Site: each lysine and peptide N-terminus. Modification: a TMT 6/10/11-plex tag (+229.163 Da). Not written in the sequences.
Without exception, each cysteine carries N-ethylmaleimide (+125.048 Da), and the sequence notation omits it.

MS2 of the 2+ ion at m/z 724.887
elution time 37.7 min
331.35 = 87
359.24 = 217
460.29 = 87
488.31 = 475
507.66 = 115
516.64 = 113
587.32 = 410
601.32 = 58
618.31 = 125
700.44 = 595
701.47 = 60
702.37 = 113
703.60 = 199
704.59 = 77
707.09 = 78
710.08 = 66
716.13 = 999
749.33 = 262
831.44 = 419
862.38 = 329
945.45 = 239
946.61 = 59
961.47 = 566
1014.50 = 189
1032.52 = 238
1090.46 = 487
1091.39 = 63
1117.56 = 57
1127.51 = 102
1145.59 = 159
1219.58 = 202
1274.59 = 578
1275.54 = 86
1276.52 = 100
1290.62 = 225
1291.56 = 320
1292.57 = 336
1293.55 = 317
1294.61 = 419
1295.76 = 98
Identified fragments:
mz,ion
618.31,y5
749.33,y6 +M
862.38,y7 +L
961.47,y8 +V
1090.46,y9 +E
359.24,b1 +E
488.31,b2 +E
587.32,b3 +V
700.44,b4 +L
831.44,b5 +M
945.45,b6 +N
1032.52,b7 +S
1145.59,b8 +L
1274.59,b9 +E
601.32,y5-NH3
1014.50,b7-H2O
1127.51,b8-H2O
460.29,a2
1117.56,a8
716.13,precursor-H2O(2+)
701.47,b4 isotope
946.61,b6 isotope
1091.39,y9 isotope
1275.54,b9 isotope
Match: EEVLMNSLER
ID confidence: 0.99
Modified residues: only the fixed ones
Theoretical neutral mass: 1447.7544 Da
Bonds covered: 9 of 9
Stretches of unproven order: none

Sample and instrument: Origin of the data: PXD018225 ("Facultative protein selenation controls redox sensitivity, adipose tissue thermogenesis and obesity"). The sample analysed here came from Mus musculus. The peptides result from digestion with trypsin. Spectra were acquired by CID fragmentation; the instrument was LTQ Orbitrap Velos. Expect fragment mass errors of up to 0.5 m/z.